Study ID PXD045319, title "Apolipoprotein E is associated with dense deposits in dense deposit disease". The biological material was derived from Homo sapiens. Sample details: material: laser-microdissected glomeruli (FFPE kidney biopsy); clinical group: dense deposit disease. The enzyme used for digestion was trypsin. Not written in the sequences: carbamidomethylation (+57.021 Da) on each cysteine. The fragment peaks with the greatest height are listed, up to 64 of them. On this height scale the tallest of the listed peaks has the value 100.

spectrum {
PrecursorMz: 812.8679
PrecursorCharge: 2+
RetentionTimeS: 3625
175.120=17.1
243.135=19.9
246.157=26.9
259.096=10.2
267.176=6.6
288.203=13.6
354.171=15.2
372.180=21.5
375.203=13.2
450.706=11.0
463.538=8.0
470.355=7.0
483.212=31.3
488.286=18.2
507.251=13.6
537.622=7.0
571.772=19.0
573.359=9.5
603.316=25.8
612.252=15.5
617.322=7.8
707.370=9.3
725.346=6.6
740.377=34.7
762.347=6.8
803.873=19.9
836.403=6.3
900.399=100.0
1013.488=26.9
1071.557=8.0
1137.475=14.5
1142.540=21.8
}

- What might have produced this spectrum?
  #1 (-17.03)-QELEEICHDLEAR: 99%

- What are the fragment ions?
    175.120 y1+
  246.157 y2+
  375.203 y3+
  488.286 y4+
  603.316 y5+
  740.377 y6+
  900.399 y7+
  450.706 y7++
  1013.488 y8+
  507.251 y8++
  1142.540 y9+
  571.772 y9++
  354.171 b3+
  483.212 b4+
  612.252 b5+
  725.346 b6+
  1137.475 b9+
  803.873 prec-H2O++
  243.135 int EL
  259.096 int EE
  372.180 int ELE

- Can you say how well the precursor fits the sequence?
  Error +0.8 ppm vs. calculated m/z 812.8672.

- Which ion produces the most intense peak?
  The peak at m/z 900.399 is y7+: the last 7 residues (CHDLEAR), charge 1+.